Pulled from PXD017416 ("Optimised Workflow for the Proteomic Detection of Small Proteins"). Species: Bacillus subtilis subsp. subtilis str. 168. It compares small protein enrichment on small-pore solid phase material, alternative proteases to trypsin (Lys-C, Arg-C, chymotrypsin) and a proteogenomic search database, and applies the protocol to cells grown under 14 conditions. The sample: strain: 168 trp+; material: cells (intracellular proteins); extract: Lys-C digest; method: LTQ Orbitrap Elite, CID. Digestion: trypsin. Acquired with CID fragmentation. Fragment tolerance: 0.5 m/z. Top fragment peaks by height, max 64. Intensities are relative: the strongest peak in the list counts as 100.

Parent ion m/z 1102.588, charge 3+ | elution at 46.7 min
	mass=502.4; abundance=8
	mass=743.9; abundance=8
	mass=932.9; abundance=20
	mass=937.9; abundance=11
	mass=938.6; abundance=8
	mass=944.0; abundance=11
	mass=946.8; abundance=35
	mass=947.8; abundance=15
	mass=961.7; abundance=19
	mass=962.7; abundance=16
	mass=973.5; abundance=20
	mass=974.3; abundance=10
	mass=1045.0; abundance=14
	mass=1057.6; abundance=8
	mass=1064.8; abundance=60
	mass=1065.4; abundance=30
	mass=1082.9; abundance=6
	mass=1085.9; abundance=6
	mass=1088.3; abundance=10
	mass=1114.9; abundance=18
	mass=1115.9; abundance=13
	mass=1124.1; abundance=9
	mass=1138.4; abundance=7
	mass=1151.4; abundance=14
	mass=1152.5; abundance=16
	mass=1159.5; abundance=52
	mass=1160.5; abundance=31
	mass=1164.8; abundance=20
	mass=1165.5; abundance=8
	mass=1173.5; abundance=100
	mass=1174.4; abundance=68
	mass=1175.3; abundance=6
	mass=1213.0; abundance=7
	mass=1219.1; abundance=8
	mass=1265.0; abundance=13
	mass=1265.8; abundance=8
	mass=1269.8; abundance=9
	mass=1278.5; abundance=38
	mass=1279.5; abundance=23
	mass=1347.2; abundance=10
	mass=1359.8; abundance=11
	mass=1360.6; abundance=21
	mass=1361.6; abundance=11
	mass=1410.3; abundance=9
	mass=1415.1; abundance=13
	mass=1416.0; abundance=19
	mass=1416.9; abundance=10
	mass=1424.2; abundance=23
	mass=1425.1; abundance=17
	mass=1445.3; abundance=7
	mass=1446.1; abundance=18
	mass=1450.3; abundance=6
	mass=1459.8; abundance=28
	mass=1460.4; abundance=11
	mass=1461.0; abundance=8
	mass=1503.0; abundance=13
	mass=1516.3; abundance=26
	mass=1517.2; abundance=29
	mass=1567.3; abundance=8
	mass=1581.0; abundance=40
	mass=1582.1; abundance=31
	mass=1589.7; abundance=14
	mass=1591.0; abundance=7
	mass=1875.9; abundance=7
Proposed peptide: DIHTTREWIIRNC[+57.0215]PVPVGTVPIYQALEK
P(correct): 90%
Next best: none
Modifications: carbamidomethylation on C13
Chemical formula: C149H237N41O42S
Monoisotopic mass: 3304.7391 Da
Bond coverage: 9 of 27
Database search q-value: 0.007
Observed mass: 3304.742 Da
Order not fixed by the main ion series: D1-I9, I10-V15, P16-V17, G18-V20, P21-I22, E27-K28
What each peak is:
	mass=502.4; abundance=8; annotation=unknown
	mass=743.9; abundance=8; annotation=unknown
	mass=932.9; abundance=20; annotation=unknown
	mass=937.9; abundance=11; annotation=unknown
	mass=938.6; abundance=8; annotation=unknown
	mass=944.0; abundance=11; annotation=unknown
	mass=946.8; abundance=35; annotation=b15++
	mass=947.8; abundance=15; annotation=unknown
	mass=961.7; abundance=19; annotation=y8
	mass=962.7; abundance=16; annotation=unknown
	mass=973.5; abundance=20; annotation=b25+++
	mass=974.3; abundance=10; annotation=unknown
	mass=1045.0; abundance=14; annotation=b17++
	mass=1057.6; abundance=8; annotation=unknown
	mass=1064.8; abundance=60; annotation=unknown
	mass=1065.4; abundance=30; annotation=unknown
	mass=1082.9; abundance=6; annotation=unknown
	mass=1085.9; abundance=6; annotation=unknown
	mass=1088.3; abundance=10; annotation=unknown
	mass=1114.9; abundance=18; annotation=unknown
	mass=1115.9; abundance=13; annotation=unknown
	mass=1124.1; abundance=9; annotation=unknown
	mass=1138.4; abundance=7; annotation=unknown
	mass=1151.4; abundance=14; annotation=unknown
	mass=1152.5; abundance=16; annotation=b9
	mass=1159.5; abundance=52; annotation=unknown
	mass=1160.5; abundance=31; annotation=unknown
	mass=1164.8; abundance=20; annotation=unknown
	mass=1165.5; abundance=8; annotation=unknown
	mass=1173.5; abundance=100; annotation=b20++
	mass=1174.4; abundance=68; annotation=unknown
	mass=1175.3; abundance=6; annotation=unknown
	mass=1213.0; abundance=7; annotation=unknown
	mass=1219.1; abundance=8; annotation=unknown
	mass=1265.0; abundance=13; annotation=unknown
	mass=1265.8; abundance=8; annotation=unknown
	mass=1269.8; abundance=9; annotation=unknown
	mass=1278.5; abundance=38; annotation=b22++
	mass=1279.5; abundance=23; annotation=unknown
	mass=1347.2; abundance=10; annotation=unknown
	mass=1359.8; abundance=11; annotation=b23++
	mass=1360.6; abundance=21; annotation=unknown
	mass=1361.6; abundance=11; annotation=unknown
	mass=1410.3; abundance=9; annotation=unknown
	mass=1415.1; abundance=13; annotation=unknown
	mass=1416.0; abundance=19; annotation=unknown
	mass=1416.9; abundance=10; annotation=unknown
	mass=1424.2; abundance=23; annotation=b24++
	mass=1425.1; abundance=17; annotation=unknown
	mass=1445.3; abundance=7; annotation=unknown
	mass=1446.1; abundance=18; annotation=unknown
	mass=1450.3; abundance=6; annotation=b25-H2O++
	mass=1459.8; abundance=28; annotation=unknown
	mass=1460.4; abundance=11; annotation=unknown
	mass=1461.0; abundance=8; annotation=unknown
	mass=1503.0; abundance=13; annotation=unknown
	mass=1516.3; abundance=26; annotation=b26++
	mass=1517.2; abundance=29; annotation=unknown
	mass=1567.3; abundance=8; annotation=unknown
	mass=1581.0; abundance=40; annotation=unknown
	mass=1582.1; abundance=31; annotation=unknown
	mass=1589.7; abundance=14; annotation=unknown
	mass=1591.0; abundance=7; annotation=unknown
	mass=1875.9; abundance=7; annotation=unknown